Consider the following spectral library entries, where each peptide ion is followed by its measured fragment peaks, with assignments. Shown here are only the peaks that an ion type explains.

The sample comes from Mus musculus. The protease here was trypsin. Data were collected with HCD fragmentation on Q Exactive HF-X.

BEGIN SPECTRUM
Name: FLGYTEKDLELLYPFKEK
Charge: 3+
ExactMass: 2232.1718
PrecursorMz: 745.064
mass, int, ion
120.081, 100, Imm-F
129.103, 31, y1-H2O
136.076, 35, Imm-Y
147.113, 11, y1
233.165, 69, a2
261.159, 22, b2
318.182, 12, b3
324.688, 8, y5^2
404.252, 7, y3
406.223, 8, y6^2
502.264, 7, int PFKE
648.375, 66, y5
811.433, 31, y6
876.965, 10, y14^2
924.509, 12, y7
987.016, 43, y16^2
1049.525, 12, b9-H2O
1196.581, 14, b10
1309.670, 10, b11
END SPECTRUM
P(correct): 99%